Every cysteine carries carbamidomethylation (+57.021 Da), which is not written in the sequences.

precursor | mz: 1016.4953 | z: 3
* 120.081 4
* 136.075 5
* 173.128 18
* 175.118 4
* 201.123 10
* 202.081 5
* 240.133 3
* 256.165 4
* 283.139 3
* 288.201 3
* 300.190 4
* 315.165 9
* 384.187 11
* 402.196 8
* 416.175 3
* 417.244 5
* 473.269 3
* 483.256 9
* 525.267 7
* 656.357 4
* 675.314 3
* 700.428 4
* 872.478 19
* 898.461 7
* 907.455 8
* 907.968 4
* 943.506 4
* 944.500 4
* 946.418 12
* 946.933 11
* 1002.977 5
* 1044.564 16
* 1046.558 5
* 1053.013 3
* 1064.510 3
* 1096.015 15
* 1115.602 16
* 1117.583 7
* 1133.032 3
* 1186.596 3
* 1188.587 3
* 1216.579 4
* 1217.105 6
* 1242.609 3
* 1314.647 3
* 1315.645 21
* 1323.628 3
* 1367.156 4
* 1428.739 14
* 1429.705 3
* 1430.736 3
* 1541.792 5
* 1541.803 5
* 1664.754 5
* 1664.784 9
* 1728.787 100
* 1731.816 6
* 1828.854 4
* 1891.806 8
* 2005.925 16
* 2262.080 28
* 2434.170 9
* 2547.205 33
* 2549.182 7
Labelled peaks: no ion series assigned
Match: unidentified
Measured neutral mass: 3046.464 Da

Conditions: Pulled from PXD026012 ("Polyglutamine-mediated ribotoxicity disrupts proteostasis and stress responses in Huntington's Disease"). Species in the dataset: Homo sapiens and Mus musculus. The sample: method: HCD, Orbitrap MS/MS peak list (MaxQuant). Peptides were generated by digestion with trypsin. Fragments with a clear isotope pattern were recalculated as singly charged ions.